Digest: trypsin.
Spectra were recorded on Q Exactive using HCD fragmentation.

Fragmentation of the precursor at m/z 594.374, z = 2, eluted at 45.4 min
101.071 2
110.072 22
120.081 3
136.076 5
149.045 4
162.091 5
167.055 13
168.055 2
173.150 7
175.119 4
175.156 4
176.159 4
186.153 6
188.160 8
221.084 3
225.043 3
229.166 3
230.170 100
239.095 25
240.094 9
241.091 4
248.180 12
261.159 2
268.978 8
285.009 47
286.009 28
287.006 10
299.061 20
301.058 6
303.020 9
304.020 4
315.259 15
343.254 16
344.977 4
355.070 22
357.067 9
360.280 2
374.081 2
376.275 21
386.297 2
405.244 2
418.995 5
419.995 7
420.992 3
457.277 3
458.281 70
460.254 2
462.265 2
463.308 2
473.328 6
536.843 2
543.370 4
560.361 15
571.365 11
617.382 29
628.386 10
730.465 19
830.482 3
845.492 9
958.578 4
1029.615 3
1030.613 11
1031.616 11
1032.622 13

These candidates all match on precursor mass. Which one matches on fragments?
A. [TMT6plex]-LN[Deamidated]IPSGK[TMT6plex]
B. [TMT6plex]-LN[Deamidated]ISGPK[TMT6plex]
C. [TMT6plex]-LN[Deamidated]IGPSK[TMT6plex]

Choice C ([TMT6plex]-LN[Deamidated]IGPSK[TMT6plex]). Ion matches (b and y): 7 for A, 8 for B and 10 for C.

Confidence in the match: 0.99
Ion assignments: 230.170 whole tag | 315.259 a1 | 343.254 b1 | 376.275 y1 | 458.281 b2 | 463.308 y2 | 543.370 a3 | 560.361 y3 | 571.365 b3 | 617.382 y4 | 628.386 b4 | 730.465 y5 | 845.492 y6